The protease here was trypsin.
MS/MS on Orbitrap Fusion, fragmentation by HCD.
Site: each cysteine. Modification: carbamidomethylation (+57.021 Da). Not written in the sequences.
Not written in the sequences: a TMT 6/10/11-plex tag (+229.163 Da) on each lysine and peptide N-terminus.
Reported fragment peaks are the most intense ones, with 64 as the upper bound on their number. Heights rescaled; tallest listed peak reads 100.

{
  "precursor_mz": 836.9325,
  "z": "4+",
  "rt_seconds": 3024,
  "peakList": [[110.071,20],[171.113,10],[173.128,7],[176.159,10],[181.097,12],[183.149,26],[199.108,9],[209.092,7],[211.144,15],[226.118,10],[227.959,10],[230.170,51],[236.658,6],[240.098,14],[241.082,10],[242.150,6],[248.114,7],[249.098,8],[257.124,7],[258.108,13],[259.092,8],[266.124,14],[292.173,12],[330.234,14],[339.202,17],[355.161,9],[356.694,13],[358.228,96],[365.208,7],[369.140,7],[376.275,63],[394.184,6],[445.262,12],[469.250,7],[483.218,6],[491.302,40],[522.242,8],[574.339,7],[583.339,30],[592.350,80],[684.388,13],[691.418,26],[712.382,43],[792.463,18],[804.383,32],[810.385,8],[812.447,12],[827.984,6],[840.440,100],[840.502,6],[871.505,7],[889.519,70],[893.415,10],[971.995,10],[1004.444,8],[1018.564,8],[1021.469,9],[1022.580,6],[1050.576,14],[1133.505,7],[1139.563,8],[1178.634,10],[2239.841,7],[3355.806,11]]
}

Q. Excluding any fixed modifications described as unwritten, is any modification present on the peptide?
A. No, none.

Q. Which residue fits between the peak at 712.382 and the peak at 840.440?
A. A gap of 128.058 fits glutamine (Q), residue mass 128.059.

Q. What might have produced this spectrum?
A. QPQEQPLQQEELQHQQQEPTVTDK, probability 0.99

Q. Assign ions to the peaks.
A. 376.275 y1+, 491.302 y2+, 592.350 y3+, 691.418 y4+, 792.463 y5+, 889.519 y6+, 445.262 y6++, 1018.564 y7+, 358.228 b1+, 583.339 b3+, 712.382 b4+, 840.440 b5+, 1050.576 b7+, 1178.634 b8+, 971.995 b14++, 574.339 y3-H2O+, 871.505 y6-H2O+, 1139.563 y17-NH3++, 330.234 a1+, 684.388 a4+, 812.447 a5+, 1022.580 a7+, 171.113 internal PT-CO, 181.097 internal PT-H2O, 183.149 internal PL-CO, 199.108 internal PT, 211.144 internal PL, 226.118 internal PQ, 240.098 internal QE-H2O, 241.082 internal EE-H2O, 242.150 internal LQ, 257.124 internal QQ, 258.108 internal QE, 259.092 internal EE, 266.124 internal QH, 339.202 internal QPL, 355.161 internal PQE, 394.184 internal QHQ, 483.218 internal PQEQ, 522.242 internal QHQQ, 110.071 imm. H, 230.170 tag ion